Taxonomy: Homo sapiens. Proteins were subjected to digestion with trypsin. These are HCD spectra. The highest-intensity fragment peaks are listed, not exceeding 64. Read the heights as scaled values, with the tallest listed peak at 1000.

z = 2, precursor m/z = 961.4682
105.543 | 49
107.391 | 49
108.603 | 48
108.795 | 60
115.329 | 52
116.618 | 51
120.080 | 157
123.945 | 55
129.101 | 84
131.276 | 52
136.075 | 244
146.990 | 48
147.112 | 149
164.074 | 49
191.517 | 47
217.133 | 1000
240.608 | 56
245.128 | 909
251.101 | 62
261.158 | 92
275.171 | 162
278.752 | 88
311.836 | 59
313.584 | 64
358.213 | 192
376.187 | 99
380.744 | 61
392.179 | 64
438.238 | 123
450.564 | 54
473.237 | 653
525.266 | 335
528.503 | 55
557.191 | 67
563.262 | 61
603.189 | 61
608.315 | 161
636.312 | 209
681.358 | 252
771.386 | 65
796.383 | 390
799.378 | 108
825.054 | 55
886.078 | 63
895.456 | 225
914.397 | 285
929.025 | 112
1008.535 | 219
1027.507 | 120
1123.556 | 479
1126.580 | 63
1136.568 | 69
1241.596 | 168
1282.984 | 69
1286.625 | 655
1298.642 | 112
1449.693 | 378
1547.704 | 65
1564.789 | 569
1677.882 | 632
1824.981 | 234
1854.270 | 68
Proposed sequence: PFLDYYDLVDGVSYQK (high)
PTMs: none | Monoisotopic mass: 1920.9145 Da | Intensity explained: 69% | Cleavages seen: 13 of 15
Peak annotations:
- 217.133: a2
- 245.128: b2
- 1286.625: y11
- 473.237: b4
- 1123.556: y10
- 796.383: y7
- 1449.693: y12
- 525.266: y4
- 914.397: b7
- 681.358: y6
- 136.075: Imm-Y
- 895.456: y8
- 1008.535: y9
- 636.312: b5
- 358.213: b3
- 1241.596: b10
- 275.171: y2
- 120.080: Imm-F
- 147.112: y1
- 438.238: y3
- 799.378: b6
- 376.187: internal-FLD
- 261.158: internal-FL
- 129.101: y1-H2O
- 557.191: internal-DYYD
- 1547.704: y13-NH3
- 392.179: internal-LDY
- 251.101: internal-SY